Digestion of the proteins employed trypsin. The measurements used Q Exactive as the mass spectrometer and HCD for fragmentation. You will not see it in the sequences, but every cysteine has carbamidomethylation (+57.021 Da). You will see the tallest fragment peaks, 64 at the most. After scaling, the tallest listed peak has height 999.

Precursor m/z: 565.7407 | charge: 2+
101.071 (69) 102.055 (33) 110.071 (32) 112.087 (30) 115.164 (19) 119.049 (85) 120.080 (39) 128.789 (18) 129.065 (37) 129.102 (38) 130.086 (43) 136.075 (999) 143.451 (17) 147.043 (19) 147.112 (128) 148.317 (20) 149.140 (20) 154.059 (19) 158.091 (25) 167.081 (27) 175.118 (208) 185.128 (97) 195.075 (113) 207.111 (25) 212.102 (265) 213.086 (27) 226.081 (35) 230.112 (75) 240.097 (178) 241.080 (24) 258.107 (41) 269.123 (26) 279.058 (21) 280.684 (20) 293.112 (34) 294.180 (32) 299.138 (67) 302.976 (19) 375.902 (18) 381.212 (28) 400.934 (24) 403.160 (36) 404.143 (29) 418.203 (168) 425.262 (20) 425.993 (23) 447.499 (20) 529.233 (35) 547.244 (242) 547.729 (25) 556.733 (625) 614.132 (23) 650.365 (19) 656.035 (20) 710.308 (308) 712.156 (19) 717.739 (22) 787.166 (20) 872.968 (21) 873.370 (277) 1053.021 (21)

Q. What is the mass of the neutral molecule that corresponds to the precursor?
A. Multiplying (m/z − 1.00728) by 2 gives a neutral mass of 1129.467 Da.

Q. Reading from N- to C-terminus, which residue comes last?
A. R = arginine.

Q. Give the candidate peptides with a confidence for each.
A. QEYYENER - 99%

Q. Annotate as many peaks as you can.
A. Imm-Y = 136.075 | p-H2O(2+) = 556.733 | y5 = 710.308 | y6 = 873.370 | y4 = 547.244 | y1 = 175.118 | b2-H2O = 240.097 | y3 = 418.203 | a2 = 230.112 | a1 = 101.071 | b2 = 258.107 | b3-H2O = 403.160 | y4-H2O = 529.233 | internal EY = 293.112 | Imm-E = 102.055 | Imm-R-NH3 = 112.087 | b3-NH3 = 404.143 | y1-NH3 = 158.091 | b2-NH3 = 241.080

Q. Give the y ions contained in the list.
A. y1, y3, y4, y5 and y6.

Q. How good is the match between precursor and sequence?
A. m/z calculated: 565.7411. Resulting error: -0.7 ppm.